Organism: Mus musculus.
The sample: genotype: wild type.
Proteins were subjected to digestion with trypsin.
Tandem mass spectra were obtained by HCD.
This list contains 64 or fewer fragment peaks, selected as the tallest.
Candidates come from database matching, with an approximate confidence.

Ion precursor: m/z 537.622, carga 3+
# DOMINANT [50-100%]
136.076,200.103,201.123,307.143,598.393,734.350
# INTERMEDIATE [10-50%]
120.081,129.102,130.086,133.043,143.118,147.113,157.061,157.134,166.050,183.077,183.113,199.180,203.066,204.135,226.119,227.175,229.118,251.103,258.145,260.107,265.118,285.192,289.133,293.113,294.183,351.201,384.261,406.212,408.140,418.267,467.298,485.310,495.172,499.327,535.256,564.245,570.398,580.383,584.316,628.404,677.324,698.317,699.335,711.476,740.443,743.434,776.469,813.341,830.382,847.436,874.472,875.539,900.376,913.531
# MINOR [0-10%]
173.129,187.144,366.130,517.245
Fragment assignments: b6 (598.39), y2 (307.14), immonium Y (136.08), y1-H2O (129.10), y1 (147.11), y7 (900.38), y3 (406.21), y5 (698.32), b5-H2O (467.30), y4 (535.26), b5 (485.31), b6-H2O (580.38), y1-NH3 (130.09), b4 (384.26), y6 (813.34), a6 (570.40), immonium C(cam) (133.04), internal SDYE (495.17), b7 (711.48), y2-H2O (289.13), internal DYE (408.14), b3 (285.19), b9 (913.53), internal SDY (366.13), y4-H2O (517.25)
ID: KGVVTLLSDYEVC(+57.02)K [99%]
Modified residues: carbamidomethylation on C13; Chemical formula: C71H119N17O23S; Monoisotopic mass: 1609.8385 Da; Share of listed intensity explained: 47%; Bonds covered: 11 of 13; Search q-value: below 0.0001
Probable second peptide in the scan: DLLGLC(+57.02)EQK [z=2] - b2 (229.12), y4 (564.25), y5 (677.32), y6 (734.35), y7 (847.44)